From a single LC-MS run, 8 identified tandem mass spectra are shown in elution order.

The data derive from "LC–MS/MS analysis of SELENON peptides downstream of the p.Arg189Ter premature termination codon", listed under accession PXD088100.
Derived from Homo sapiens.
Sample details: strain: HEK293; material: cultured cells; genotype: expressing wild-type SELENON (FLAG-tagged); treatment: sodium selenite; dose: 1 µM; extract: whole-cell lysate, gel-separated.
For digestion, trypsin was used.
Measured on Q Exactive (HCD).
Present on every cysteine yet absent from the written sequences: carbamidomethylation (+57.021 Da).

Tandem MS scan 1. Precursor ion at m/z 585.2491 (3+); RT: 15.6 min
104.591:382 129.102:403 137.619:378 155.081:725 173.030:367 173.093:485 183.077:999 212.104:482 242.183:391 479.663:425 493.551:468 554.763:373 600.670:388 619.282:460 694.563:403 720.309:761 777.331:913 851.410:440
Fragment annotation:
  129.102 y1-18
  173.093 a2
  183.077 b2-18
  554.763 y10^2+
  619.282 y11^2+
  720.309 y13^2+
  777.331 y15^2+
  851.410 y8
Peptide: EAGGSDEEQEKGSSSEK
Posterior probability: 0.90
Competing matches: none close
Precursor mass error: -1.8 ppm

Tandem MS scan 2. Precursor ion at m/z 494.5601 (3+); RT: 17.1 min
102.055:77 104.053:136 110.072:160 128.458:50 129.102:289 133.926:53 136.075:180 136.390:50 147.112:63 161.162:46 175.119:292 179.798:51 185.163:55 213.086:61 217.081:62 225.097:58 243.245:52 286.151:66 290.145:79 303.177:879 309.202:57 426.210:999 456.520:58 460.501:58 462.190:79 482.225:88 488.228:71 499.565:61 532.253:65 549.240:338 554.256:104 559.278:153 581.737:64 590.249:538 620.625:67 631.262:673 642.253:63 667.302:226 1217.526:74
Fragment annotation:
  104.053 imm M
  136.075 imm Y
  175.119 y1
  286.151 y2-17
  303.177 y2
  426.210 y6^2+
  532.253 y4
  549.240 RNDY internal
  581.737 b10-17^2+
  590.249 b10^2+
  631.262 b6
  667.302 y11-17^2+
Peptide: MGGRNDYRNDQR
Posterior probability: 0.90
Competing matches: none close
Precursor mass error: -0.3 ppm

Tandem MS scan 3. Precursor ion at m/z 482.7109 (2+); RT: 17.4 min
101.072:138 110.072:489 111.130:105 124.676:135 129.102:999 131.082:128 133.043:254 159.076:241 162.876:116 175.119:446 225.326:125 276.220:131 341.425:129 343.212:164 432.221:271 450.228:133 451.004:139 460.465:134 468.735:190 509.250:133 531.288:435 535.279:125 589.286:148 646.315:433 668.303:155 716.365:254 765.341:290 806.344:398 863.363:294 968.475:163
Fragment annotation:
  101.072 imm Q
  131.082 a2
  133.043 imm C(cam)
  159.076 b2
  175.119 y1
  432.221 y3
  531.288 y4
  646.315 y5
  806.344 y6
  863.363 y7
Peptide: TGCDVQER
Posterior probability: 0.99
Competing matches: none close
Precursor mass error: -0.8 ppm

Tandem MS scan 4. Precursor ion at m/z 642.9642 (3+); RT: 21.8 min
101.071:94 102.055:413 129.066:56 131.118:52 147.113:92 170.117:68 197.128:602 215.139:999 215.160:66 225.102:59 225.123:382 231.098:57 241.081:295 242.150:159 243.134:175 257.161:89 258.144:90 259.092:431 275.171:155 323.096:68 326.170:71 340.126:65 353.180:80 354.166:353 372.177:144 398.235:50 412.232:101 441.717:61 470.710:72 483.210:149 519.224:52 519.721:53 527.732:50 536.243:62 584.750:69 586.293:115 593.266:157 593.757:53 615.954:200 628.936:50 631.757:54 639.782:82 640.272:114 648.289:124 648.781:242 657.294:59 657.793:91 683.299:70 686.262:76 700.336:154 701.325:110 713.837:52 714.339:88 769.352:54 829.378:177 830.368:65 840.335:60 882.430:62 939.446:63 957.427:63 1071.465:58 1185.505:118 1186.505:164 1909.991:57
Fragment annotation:
  101.071 imm Q
  102.055 a1
  147.113 y1
  215.139 a2
  225.123 b2-18
  231.098 EE-28 internal
  241.081 EE-18 internal
  242.150 LQ internal
  243.134 b2
  257.161 y2-18
  258.144 y2-17
  259.092 EE internal
  275.171 y2
  354.166 b3-18
  372.177 b3
  412.232 y3
  470.710 y8-17^2+
  483.210 b4-18
  527.732 y9-17^2+
  536.243 y9^2+
  584.750 y10-17^2+
  586.293 y5
  593.266 y10^2+
  648.289 y11-18^2+
  648.781 y11-17^2+
  657.294 y11^2+
  657.793 y11^2+ isotope
  700.336 y6
  713.837 y12^2+
  714.339 y12^2+ isotope
  769.352 y13-18^2+
  829.378 y7
Peptide: ELEELQNNQENSSHQK
Posterior probability: 0.99
Competing matches: none close
Precursor mass error: -0.4 ppm

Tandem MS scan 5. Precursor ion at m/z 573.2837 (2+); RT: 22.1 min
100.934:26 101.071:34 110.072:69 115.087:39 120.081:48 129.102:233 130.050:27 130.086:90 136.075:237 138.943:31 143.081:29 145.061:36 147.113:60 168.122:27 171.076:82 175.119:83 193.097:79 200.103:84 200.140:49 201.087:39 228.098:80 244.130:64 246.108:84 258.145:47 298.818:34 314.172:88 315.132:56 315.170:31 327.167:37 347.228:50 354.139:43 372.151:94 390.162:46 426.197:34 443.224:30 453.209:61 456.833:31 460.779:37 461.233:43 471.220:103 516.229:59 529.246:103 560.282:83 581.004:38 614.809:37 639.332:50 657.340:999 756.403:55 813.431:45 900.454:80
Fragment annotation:
  129.102 y1-18
  130.086 y1-17
  145.061 b2
  147.113 y1
  228.098 b3-18
  244.130 y3-17
  246.108 b3
  315.132 b4-18
  315.170 y4-17
  372.151 b5-18
  390.162 b5
  471.220 b6-18
  560.282 y6
  657.340 y7
  756.403 y8
  813.431 y9
  900.454 y10
Peptide: SGTSGVPPMAGGK
Posterior probability: 0.99
Competing matches: none close
Precursor mass error: -1.6 ppm

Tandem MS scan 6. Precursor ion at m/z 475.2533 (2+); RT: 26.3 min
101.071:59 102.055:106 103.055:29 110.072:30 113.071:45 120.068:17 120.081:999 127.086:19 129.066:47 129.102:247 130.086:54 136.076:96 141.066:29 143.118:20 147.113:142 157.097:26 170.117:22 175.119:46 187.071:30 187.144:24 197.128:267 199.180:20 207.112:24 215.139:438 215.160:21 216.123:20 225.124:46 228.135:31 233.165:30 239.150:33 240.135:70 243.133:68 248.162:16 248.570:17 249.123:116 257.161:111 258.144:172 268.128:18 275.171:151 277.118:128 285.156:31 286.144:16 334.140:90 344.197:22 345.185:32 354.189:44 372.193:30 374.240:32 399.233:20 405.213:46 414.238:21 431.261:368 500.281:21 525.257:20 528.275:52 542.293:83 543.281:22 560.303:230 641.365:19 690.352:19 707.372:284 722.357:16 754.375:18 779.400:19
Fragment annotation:
  101.071 imm Q
  102.055 a1
  120.081 imm F
  129.102 y1-18
  130.086 y1-17
  147.113 y1
  157.097 GV internal
  187.071 EG internal
  215.139 a2
  225.124 b2-18
  228.135 VQ internal
  243.133 b2
  249.123 FE-28 internal
  257.161 y2-18
  258.144 y2-17
  275.171 y2
  277.118 FE internal
  285.156 GVQ internal
  334.140 FEG internal
  345.185 y6-18^2+
  354.189 y6^2+
  372.193 b3-18
  374.240 y3
  414.238 y4-17
  431.261 y4
  542.293 y5-18
  543.281 y5-17
  560.303 y5
  707.372 y6
Peptide: ELFEGVQK
Posterior probability: 0.99
Competing matches: none close
Precursor mass error: +0.4 ppm

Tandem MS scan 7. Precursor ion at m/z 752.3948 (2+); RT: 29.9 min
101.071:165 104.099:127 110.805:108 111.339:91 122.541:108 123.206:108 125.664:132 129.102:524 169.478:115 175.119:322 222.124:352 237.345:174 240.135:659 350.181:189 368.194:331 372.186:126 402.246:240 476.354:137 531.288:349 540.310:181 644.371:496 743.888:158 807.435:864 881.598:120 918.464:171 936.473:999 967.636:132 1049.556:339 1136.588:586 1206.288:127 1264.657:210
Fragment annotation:
  101.071 imm Q
  175.119 y1
  222.124 b2-18
  240.135 b2
  350.181 b3-18
  368.194 b3
  402.246 y3
  531.288 y4
  644.371 y5
  743.888 precursor-17^2+
  807.435 y6
  918.464 y7-18
  936.473 y7
  1049.556 y8
  1136.588 y9
  1264.657 y10
Peptide: [Gln->pyro-Glu]-QKQSLEYLEQVR
Posterior probability: 0.99
Competing matches: none close
Precursor mass error: +1.4 ppm

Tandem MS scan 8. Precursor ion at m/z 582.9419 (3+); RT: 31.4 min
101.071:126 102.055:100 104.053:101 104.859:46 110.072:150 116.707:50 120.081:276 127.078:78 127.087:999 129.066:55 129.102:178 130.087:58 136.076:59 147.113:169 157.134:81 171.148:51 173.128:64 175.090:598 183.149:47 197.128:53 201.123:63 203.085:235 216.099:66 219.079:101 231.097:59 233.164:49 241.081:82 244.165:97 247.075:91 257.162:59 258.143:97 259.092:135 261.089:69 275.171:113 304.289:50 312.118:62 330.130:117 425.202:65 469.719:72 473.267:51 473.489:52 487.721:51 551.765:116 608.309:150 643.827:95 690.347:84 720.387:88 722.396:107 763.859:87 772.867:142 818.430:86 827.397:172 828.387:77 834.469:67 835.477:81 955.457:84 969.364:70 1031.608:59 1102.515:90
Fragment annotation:
  101.071 imm Q
  102.055 imm E
  104.053 imm M
  110.072 imm H
  120.081 imm F
  129.102 y1-18
  130.087 y1-17
  147.113 y1
  175.090 a2
  203.085 b2
  231.097 EE-28 internal
  241.081 EE-18 internal
  257.162 y2-18
  258.143 y2-17
  259.092 EE internal
  261.089 ME internal
  275.171 y2
  312.118 EEA-18 internal
  330.130 EEA internal
  469.719 y7-17^2+
  551.765 y8^2+
  608.309 y9^2+
  643.827 y10^2+
  690.347 y5
  763.859 y12-18^2+
  772.867 y12^2+
  827.397 y6
  955.457 y7
  1102.515 y8
Peptide: AMEEALFQHFMHQK
Posterior probability: 0.99
Competing matches: none close
Precursor mass error: +1.2 ppm